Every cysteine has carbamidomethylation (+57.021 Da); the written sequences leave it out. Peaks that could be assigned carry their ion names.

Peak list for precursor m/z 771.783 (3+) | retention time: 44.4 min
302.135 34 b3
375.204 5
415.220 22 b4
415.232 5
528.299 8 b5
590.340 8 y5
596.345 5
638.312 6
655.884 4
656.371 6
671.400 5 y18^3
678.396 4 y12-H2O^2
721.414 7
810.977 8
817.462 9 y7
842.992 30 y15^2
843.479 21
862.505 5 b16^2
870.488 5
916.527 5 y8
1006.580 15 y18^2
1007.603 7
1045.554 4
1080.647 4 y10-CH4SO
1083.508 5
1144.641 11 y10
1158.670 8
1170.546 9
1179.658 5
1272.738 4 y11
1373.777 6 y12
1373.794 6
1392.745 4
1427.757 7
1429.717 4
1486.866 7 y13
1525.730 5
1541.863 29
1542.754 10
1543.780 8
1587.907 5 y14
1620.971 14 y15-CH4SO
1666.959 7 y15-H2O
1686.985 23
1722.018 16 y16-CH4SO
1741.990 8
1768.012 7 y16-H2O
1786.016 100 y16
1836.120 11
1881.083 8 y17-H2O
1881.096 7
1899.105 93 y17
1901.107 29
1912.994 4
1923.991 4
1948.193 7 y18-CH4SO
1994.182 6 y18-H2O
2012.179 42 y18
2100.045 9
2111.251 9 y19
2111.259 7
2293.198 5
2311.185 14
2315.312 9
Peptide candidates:
* SDVIITPTITKDIVNIM(+15.99)KAPK (near certain)
Modifications: oxidation on M17; Calculated monoisotopic mass: 2312.3025 Da; Explained intensity: 61%; Precursor neutral mass: 2312.327 Da

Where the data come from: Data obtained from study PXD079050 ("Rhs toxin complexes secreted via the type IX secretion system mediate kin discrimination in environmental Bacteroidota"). The material is from Chryseobacterium nematophagum. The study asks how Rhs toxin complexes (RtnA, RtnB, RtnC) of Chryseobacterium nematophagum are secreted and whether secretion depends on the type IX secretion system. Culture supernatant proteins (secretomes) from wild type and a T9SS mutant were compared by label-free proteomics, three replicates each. Proteolysis: trypsin. Spectrometer: timsTOF HT.